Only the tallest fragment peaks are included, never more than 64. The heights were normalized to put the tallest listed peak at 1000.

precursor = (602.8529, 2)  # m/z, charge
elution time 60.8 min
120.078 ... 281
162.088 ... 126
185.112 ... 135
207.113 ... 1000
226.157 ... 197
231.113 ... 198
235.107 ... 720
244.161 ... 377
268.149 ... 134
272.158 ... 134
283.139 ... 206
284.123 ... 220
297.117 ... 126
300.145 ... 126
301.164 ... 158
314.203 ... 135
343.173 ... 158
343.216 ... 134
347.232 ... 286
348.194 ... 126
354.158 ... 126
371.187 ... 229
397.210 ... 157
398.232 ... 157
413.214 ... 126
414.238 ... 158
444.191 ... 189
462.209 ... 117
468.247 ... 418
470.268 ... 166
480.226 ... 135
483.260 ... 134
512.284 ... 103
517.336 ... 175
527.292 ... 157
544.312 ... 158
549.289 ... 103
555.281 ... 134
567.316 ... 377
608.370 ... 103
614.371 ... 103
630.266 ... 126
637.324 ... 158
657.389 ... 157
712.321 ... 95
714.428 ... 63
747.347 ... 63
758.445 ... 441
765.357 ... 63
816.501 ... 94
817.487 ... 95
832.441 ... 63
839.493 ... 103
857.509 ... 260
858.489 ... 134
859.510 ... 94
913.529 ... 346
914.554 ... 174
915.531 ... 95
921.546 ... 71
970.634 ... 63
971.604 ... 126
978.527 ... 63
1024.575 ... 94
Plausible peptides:
* SFLVTIQATPK (confident, 99%)
Mods: none | Chemical formula: C56H93N13O16 | Mass error: +4.1 ppm | Matched intensity: 37% | Measured neutral mass: 1203.691 Da | Order taken from the database: S1-F2, Q7-T9, P10-K11
Interpreted peaks:
y2	244.16
y5	544.31
y6	657.39
y7	758.45
y8	857.51
b2	235.11
b3	348.19
y2-H2O	226.16
y4-H2O	398.23
y5-NH3	527.29
y8-H2O	839.49
a2	207.11
internal TIQA	414.24
imm F	120.08

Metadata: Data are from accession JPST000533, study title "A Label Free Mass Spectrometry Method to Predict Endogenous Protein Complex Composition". The biological material was derived from Arabidopsis thaliana. Leaf soluble proteins enriched by differential centrifugation, RuBisCO depleted, native SEC or mixed-bed IEX fractionation; fractions acetone precipitated, urea denatured, trypsin digested; label-free LC-MS/MS on TripleTOF 5600 (profiling) or Q Exactive (mutant SEC, CoIP). The digestion used trypsin.